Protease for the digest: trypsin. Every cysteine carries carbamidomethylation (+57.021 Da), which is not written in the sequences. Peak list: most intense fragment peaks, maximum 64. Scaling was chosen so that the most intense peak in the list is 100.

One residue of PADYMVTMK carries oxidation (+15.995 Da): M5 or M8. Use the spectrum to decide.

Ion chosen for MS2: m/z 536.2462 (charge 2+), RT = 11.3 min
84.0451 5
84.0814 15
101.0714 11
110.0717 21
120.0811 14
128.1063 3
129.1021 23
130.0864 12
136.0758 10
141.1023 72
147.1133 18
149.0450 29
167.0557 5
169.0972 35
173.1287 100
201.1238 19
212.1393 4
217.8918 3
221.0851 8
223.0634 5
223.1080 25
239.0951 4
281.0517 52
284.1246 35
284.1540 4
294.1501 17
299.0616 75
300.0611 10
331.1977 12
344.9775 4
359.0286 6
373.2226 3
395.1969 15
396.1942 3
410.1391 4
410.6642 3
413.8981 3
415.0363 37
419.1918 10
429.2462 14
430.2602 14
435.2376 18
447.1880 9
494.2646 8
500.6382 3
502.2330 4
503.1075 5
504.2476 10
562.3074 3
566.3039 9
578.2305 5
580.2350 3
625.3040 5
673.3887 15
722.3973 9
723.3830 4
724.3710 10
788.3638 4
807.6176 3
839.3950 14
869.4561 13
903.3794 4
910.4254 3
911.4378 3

Take y2 at 294.1501, y3 at 395.1969 and y4 at 494.2646: this evidence fits M8 and not M5. M8 carries the modification: PADYMVTM[+15.9949]K.

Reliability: 99%
Labelled peaks:
- 84.0814: immonium K-NH3
- 129.1021: y1-H2O
- 130.0864: y1-NH3
- 136.0758: immonium Y
- 141.1023: a2
- 147.1133: y1
- 169.0972: b2
- 284.1246: b3
- 294.1501: y2
- 331.1977: y3-CH4SO
- 395.1969: y3
- 410.1391: int(DYM)
- 419.1918: a4
- 447.1880: b4
- 494.2646: y4
- 504.2476: parent-CH4SO++
- 578.2305: b5
- 625.3040: y5
- 724.3710: y6-CH4SO
- 788.3638: y6
- 839.3950: y7-CH4SO